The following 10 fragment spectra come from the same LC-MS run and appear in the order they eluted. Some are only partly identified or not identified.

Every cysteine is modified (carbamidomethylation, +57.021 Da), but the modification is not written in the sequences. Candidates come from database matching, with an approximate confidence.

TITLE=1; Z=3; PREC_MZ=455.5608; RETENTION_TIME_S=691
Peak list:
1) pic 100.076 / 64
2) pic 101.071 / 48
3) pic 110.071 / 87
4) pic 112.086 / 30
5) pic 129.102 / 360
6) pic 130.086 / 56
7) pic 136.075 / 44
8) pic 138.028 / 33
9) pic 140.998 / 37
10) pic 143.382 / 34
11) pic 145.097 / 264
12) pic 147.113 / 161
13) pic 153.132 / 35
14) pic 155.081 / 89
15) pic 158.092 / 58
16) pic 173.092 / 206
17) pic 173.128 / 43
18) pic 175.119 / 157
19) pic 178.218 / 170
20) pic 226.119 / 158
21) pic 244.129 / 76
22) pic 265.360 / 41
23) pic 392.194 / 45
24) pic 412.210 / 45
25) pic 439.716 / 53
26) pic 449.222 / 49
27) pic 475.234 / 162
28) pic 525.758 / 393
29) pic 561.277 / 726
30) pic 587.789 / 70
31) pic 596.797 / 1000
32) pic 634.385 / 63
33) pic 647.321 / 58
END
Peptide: ATAATAMNQRSSR - highly likely, 95%
Precursor mass error: -1.5 ppm
Interpreted peaks:
* 596.797 = y11 2+
* 561.277 = y10 2+
* 525.758 = y9 2+
* 145.097 = a2
* 173.092 = b2
* 475.234 = y8 2+
* 226.119 = b3-H2O
* 175.119 = y1
* 155.081 = b2-H2O
* 244.129 = b3
* 587.789 = y11-H2O 2+
* 158.092 = y1-NH3
* 647.321 = y12 2+
* 439.716 = y7 2+
* 101.071 = Imm-Q
* 112.086 = Imm-R-NH3

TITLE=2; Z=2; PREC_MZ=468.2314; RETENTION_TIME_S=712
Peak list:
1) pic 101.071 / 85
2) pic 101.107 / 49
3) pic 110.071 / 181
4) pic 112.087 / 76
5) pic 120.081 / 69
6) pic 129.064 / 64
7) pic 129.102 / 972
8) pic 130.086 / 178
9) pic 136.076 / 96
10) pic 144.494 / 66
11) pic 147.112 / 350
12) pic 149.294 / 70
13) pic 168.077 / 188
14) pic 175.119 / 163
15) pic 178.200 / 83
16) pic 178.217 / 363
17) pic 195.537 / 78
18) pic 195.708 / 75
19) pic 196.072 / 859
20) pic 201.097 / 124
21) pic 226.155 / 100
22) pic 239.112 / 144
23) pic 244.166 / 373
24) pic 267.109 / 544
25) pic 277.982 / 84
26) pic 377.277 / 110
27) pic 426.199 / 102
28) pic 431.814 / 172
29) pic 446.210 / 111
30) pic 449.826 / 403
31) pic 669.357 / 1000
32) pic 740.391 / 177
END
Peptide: no confident match

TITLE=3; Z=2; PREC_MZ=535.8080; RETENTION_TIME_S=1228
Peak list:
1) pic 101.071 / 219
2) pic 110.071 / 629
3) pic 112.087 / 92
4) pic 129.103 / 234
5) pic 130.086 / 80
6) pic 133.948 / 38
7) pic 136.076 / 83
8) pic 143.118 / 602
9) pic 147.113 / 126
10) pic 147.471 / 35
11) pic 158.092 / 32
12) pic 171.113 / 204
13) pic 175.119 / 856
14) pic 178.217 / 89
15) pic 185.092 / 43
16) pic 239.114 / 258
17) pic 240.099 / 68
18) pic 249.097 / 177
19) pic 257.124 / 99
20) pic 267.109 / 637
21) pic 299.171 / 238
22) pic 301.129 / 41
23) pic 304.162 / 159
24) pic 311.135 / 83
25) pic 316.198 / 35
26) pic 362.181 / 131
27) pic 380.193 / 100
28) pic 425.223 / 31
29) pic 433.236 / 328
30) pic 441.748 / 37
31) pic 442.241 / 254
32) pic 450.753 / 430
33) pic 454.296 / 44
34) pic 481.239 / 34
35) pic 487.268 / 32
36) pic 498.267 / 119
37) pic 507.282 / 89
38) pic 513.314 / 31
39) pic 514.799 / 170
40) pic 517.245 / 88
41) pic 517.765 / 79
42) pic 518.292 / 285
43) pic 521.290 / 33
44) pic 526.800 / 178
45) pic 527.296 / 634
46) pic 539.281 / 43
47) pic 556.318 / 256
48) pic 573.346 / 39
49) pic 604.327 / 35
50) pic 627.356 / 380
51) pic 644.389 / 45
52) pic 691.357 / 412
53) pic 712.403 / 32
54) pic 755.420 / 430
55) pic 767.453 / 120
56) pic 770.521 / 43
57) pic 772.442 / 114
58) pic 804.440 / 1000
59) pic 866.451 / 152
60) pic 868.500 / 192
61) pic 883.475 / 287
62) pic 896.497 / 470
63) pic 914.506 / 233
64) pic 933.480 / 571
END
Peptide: unidentified
Some peaks fit a peptide that may have been co-isolated: GIQQALRER, charge 2, m/z 535.81; its peaks: b2 171.113, y1 175.119, b3 299.171, y2 304.162, b5 498.267, y4 573.346, y5 644.389, b7 767.453, y6 772.442, b8 896.497

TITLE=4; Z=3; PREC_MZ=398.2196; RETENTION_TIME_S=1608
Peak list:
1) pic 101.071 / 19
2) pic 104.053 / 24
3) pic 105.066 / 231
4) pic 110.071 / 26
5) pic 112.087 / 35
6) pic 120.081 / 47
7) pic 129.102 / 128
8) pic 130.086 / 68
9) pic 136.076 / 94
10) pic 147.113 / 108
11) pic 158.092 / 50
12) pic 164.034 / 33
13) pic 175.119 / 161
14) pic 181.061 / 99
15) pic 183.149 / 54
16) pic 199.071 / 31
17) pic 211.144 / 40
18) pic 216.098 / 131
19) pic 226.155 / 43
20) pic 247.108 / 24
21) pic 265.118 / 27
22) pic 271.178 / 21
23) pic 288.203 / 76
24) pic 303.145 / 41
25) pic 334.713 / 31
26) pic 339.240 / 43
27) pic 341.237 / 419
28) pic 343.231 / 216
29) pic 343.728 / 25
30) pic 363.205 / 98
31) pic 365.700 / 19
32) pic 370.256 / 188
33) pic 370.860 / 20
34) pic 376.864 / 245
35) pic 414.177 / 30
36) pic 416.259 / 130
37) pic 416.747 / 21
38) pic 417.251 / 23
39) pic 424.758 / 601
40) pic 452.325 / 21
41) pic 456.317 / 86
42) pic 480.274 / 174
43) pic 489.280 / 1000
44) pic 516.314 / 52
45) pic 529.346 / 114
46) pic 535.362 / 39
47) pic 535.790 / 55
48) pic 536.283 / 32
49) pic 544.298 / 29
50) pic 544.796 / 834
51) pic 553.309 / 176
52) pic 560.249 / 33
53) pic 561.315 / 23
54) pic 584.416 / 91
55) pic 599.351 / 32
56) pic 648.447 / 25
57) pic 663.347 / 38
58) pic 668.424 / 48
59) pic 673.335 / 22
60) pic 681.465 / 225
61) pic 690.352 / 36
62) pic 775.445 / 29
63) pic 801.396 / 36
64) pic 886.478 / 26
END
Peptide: SQEYRIQLR - almost certain, 99%
Precursor mass error: +0.8 ppm
Interpreted peaks:
* 489.280 = y7 2+
* 544.796 = y8-NH3 2+
* 424.758 = y6 2+
* 553.309 = y8 2+
* 480.274 = y7-H2O 2+
* 175.119 = y1
* 216.098 = b2
* 416.259 = y3
* 529.346 = y4
* 136.076 = Imm-Y
* 288.203 = y2
* 158.092 = y1-NH3
* 668.424 = y5-NH3
* 112.087 = Imm-R-NH3
* 334.713 = y5-NH3 2+
* 199.071 = b2-NH3
* 544.298 = y8-H2O 2+
* 561.315 = int. YRIQ
* 271.178 = y2-NH3
* 101.071 = Imm-Q

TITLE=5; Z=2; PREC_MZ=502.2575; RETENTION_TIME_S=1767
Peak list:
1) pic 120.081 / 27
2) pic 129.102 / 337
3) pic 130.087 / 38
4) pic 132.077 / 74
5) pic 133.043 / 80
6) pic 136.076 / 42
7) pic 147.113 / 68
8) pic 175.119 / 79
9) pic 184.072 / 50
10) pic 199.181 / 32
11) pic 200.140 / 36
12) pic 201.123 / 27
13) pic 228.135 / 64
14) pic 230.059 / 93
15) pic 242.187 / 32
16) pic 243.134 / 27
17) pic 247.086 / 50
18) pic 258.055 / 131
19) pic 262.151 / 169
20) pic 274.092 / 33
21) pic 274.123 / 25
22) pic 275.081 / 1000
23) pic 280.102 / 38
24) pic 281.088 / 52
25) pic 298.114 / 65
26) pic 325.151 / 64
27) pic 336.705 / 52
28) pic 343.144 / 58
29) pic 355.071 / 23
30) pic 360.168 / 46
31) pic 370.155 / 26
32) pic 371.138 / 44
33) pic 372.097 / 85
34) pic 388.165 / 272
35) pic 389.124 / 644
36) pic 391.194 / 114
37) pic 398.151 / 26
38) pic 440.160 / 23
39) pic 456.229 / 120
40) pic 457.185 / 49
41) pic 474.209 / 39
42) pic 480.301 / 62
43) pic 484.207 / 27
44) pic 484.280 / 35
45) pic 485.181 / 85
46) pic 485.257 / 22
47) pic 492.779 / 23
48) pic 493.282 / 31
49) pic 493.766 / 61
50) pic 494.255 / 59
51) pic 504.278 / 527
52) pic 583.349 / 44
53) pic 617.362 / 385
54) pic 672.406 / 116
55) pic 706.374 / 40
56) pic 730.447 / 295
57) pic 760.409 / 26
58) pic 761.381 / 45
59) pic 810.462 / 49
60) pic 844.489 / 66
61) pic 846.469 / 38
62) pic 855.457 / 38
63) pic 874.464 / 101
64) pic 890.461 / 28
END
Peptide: no peptide assigned

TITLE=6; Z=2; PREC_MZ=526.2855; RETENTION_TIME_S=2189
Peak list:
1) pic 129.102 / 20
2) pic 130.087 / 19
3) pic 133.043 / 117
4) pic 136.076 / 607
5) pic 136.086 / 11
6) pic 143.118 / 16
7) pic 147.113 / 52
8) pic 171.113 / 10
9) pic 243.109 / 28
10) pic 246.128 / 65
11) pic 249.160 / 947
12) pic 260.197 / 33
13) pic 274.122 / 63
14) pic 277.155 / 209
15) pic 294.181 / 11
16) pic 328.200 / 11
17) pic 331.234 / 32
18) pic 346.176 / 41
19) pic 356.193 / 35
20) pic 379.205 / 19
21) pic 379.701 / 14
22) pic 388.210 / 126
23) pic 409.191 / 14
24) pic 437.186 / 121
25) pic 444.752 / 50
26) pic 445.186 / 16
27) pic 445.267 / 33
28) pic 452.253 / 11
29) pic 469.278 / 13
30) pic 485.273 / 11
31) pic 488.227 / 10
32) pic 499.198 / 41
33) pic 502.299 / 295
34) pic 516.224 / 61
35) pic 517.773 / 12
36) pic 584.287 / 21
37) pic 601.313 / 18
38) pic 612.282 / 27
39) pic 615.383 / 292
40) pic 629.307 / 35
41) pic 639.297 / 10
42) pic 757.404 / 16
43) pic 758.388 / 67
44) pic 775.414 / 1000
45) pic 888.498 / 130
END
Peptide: no peptide assigned

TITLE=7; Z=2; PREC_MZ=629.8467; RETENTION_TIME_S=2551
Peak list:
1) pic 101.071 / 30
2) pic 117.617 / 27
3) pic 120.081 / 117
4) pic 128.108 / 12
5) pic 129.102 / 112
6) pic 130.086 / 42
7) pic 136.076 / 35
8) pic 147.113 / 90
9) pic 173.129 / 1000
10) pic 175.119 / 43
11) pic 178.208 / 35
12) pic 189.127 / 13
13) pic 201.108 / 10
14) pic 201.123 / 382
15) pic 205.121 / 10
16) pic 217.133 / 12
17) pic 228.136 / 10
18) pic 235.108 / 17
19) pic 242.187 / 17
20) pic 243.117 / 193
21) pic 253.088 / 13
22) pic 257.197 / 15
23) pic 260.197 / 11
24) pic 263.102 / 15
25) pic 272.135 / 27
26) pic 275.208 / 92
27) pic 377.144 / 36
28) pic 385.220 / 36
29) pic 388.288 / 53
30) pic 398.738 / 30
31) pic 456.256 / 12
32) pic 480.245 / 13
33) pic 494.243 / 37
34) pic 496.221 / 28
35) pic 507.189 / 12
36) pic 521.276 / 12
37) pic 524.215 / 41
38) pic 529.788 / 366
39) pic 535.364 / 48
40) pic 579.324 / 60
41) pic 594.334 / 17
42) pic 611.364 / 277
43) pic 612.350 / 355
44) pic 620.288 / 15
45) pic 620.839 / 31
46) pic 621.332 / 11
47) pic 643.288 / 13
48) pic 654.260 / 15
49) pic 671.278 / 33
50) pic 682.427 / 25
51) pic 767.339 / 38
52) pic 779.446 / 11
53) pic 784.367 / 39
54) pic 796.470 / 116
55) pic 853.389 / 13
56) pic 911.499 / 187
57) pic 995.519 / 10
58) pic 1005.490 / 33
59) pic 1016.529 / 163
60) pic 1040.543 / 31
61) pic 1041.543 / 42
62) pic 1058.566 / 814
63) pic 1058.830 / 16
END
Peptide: TVFDNFFIKK - almost certain, 99%
Precursor mass error: +2.5 ppm
Interpreted peaks:
* 173.129 = a2
* 1058.566 = y8
* 201.123 = b2
* 529.788 = y8 2+
* 911.499 = y7
* 120.081 = Imm-F
* 796.470 = y6
* 129.102 = y1-H2O
* 275.208 = y2
* 147.113 = y1
* 579.324 = y9 2+
* 388.288 = y3
* 535.364 = y4
* 1041.543 = y8-NH3
* 130.086 = y1-NH3
* 524.215 = int. FDNF
* 377.144 = int. FDN
* 620.839 = precursor-H2O 2+
* 1040.543 = y8-H2O
* 398.738 = y6 2+
* 682.427 = y5
* 242.187 = int. IK
* 235.108 = int. FD-CO
* 257.197 = y2-H2O
* 263.102 = int. FD
* 853.389 = b7-H2O
* 456.256 = y7 2+
* 521.276 = y8-NH3 2+
* 779.446 = y6-NH3
* 621.332 = precursor-NH3 2+

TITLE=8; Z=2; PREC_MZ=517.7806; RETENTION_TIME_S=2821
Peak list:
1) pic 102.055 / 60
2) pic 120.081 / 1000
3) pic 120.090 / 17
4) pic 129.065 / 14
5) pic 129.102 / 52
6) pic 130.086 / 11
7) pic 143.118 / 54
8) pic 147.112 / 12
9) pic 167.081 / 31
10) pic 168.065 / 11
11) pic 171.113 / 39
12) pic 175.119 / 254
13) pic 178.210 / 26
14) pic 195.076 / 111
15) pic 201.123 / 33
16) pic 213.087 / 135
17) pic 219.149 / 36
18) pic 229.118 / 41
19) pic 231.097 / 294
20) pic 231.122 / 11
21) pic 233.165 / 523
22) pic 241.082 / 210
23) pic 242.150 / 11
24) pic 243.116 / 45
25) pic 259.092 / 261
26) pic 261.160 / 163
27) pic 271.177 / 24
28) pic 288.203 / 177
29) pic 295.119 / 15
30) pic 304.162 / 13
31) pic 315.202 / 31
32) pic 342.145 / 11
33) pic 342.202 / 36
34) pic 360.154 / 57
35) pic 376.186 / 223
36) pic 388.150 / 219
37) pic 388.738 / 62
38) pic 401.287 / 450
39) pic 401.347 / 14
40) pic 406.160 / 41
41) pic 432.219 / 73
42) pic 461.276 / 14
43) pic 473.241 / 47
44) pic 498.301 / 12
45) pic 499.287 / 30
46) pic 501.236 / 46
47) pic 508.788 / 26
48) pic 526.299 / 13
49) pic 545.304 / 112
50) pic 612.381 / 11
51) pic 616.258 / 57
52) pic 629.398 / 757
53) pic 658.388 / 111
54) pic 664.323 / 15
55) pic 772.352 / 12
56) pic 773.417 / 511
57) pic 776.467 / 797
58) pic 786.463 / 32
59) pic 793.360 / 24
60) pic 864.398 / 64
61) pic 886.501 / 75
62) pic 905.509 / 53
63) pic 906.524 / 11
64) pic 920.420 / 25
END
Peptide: no reliable match

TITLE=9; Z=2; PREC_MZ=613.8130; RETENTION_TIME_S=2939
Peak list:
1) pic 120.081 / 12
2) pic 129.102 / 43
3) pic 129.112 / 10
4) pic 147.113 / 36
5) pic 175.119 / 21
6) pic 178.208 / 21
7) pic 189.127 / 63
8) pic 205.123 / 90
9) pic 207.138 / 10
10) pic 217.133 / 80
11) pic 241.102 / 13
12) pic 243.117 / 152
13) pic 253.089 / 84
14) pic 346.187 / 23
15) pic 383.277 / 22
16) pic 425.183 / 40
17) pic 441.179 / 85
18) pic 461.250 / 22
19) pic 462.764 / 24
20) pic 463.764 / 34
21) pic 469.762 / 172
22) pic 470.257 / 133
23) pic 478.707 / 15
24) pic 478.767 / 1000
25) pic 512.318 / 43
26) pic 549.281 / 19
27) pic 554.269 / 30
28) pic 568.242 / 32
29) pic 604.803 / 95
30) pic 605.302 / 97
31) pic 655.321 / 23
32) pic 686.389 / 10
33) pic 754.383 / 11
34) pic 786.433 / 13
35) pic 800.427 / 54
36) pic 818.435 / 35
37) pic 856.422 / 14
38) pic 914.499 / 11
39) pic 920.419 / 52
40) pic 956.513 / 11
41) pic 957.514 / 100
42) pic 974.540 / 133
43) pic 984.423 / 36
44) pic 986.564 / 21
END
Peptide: no peptide assigned

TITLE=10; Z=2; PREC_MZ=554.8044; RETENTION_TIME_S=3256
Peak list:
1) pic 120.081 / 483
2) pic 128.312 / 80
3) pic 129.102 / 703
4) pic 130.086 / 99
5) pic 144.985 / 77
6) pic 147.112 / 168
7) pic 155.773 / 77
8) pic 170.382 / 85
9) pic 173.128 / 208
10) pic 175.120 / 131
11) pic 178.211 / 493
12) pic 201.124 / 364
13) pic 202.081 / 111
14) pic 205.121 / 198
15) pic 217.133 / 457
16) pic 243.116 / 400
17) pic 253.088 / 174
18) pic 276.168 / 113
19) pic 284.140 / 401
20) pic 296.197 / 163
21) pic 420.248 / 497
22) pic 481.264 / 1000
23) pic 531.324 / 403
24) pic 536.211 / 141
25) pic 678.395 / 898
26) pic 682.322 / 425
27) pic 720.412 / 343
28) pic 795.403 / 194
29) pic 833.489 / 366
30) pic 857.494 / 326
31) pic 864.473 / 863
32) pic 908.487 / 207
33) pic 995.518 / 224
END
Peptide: none found

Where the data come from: Experimental condition: run type: standard; material: synthetic tryptic peptide pool. Instrument used: Orbitrap Fusion ETD. Fragmentation used: HCD. The sample consists of synthetic peptides.